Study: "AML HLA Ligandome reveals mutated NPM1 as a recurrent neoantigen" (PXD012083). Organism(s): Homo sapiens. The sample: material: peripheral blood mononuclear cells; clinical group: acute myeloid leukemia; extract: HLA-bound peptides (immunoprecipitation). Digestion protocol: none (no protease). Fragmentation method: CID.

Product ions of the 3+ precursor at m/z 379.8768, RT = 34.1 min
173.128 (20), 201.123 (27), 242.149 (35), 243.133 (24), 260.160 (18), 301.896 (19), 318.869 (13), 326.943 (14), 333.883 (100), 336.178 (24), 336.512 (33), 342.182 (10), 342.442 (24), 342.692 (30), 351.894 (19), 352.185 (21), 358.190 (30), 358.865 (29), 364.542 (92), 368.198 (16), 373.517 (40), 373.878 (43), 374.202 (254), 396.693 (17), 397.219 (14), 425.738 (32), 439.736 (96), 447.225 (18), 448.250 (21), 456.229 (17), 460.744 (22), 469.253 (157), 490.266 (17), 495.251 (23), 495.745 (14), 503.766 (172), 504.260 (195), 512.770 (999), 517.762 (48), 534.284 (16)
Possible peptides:
- ISKQFHHQL: confident
Monoisotopic mass: 1136.6091 Da
Precursor error: -0.4 ppm
Neutral mass: 1136.609 Da
What each peak is:
173.13 a2
201.12 b2
242.15 y2-H2O
243.13 y2-NH3
260.16 y2
342.18 y8^3+
374.20 p-NH3^3+
396.69 y6-NH3^2+
397.22 y3
439.74 b7^2+
460.74 y7-NH3^2+
469.25 y7^2+
495.25 b8-NH3^2+
503.77 b8^2+
504.26 y8-NH3^2+
512.77 y8^2+